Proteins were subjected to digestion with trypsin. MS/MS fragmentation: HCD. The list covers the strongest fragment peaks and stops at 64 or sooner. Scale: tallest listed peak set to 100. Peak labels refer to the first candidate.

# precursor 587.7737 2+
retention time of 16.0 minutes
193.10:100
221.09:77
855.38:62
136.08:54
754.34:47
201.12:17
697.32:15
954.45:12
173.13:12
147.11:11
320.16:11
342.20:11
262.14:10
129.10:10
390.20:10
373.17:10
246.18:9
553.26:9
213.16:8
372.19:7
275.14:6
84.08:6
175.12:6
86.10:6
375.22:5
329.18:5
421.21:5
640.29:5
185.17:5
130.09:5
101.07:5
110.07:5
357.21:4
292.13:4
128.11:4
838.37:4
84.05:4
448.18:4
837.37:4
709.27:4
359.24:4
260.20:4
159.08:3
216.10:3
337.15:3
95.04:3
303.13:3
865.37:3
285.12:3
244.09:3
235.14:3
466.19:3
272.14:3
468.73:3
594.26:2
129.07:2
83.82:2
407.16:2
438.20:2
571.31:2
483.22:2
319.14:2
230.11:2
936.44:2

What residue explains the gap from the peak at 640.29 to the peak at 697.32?
The interval measures 57.03 and matches glycine (G), residue mass 57.02.

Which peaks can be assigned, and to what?
- 84.05: immonium Q-17
- 84.08: immonium K-17
- 101.07: immonium Q
- 129.10: y1-18
- 130.09: y1-17
- 136.08: immonium Y
- 147.11: y1
- 159.08: int TG
- 173.13: int VT-28
- 193.10: a2
- 201.12: int VT
- 216.10: int TGG
- 221.09: b2
- 244.09: int QD
- 262.14: y2
- 292.13: int YQ
- 303.13: int TGGS
- 320.16: b3
- 372.19: y3-18
- 373.17: y3-17
- 390.20: y3
- 407.16: int YQD
- 421.21: b4
- 468.73: y9-18(2+)
- 553.26: y4
- 640.29: y5
- 697.32: y6
- 754.34: y7
- 837.37: y8-18
- 838.37: y8-18 isotope
- 855.38: y8
- 936.44: y9-18
- 954.45: y9

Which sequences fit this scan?
GYVTGGSYQDK, 99%

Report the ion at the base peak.
At m/z 193.10 the ion is a2, which denotes the first 2 residues (GY), charge 1+, minus CO.